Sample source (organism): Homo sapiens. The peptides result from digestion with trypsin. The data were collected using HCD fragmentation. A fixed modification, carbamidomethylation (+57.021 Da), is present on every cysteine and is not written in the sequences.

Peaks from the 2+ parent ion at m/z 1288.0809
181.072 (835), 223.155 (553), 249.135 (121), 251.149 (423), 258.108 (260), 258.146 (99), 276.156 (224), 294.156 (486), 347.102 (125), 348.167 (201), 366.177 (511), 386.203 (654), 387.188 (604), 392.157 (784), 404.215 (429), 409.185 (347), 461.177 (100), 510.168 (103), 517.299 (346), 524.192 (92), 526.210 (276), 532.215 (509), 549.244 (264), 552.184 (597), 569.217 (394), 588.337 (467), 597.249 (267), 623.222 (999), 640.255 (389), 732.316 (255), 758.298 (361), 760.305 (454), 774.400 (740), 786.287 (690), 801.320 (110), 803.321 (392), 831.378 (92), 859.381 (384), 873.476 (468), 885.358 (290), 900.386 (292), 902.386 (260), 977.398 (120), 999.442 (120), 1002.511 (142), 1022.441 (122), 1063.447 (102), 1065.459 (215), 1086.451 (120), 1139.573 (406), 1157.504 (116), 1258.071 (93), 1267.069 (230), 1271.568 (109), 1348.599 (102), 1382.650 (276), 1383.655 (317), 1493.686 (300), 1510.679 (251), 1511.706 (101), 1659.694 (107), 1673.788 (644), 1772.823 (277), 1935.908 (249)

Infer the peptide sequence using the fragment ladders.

The precursor ion (m/z 1288.0809, charge 2+) has a neutral mass of 2574.147 Da.

In the y series, reading runs from the C-terminus and begins at water plus a proton (19.018):
y2 276.156: +257.138 = a mass that would fit E + K, or R + T
y3 404.215: +128.059 = Q
y4 517.299: +113.084 = L/I
y5 588.337: +71.038 = A
y 774.400: +186.063 = a mass that would fit W, or A + D, or E + G
y 873.476: +99.076 = V
y 1002.511: +129.035 = E
y 1139.573: +137.062 = H
y 1382.650: +243.077 = a mass that would fit D + Q, or E + N
y 1673.788: +291.138 = a mass that would fit Q + Y
y 1935.908: +262.120 = a mass that would fit V + Y
Remaining mass between the last y ion and MH+: 639.25 = an unresolved gap

Reading the b ions from the N-terminus, with a proton (1.007) as the start:
b1 181.072: +180.065 = H with the terminal +43.01
b2 294.156: +113.084 = L/I
b3 409.185: +115.029 = D
b4 569.217: +160.032 = C(+57.02)
b5 640.255: +71.038 = A
b6 803.321: +163.066 = Y
b7 902.386: +99.065 = V
b8 1065.459: +163.073 = Y

Joining the ladders at b 1065.459 and y 1382.650: 128.05 = Q

From these steps alone: [+43.0058]-HLDCAYVYQ{243.077}HEV{186.063}ALQ{257.138}. L stands for leucine or isoleucine, which have the same mass.

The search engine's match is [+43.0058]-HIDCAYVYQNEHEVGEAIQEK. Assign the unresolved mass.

Gap 243.077 -> NE (243.086)
Gap 186.063 -> GE (186.064)
Gap 257.138 -> EK (257.138)
Calculated mass 2574.145 Da; observed 2574.147 Da.

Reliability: 99%
Assigned peaks:
181.072	b1
258.108	int(QE)
258.146	y2-18
276.156	y2
294.156	b2
347.102	int(DCA)
348.167	int(HEV-18)
366.177	int(HEV)
386.203	y3-18
387.188	y3-17
404.215	y3
409.185	b3
510.168	int(DCAY)
517.299	y4
569.217	b4
588.337	y5
640.255	b5
774.400	y7
803.321	b6
873.476	y8
902.386	b7
1002.511	y9
1065.459	b8
1139.573	y10
1382.650	y12
1383.655	y12 isotope
1493.686	y13-17
1673.788	y14
1772.823	y15
1935.908	y16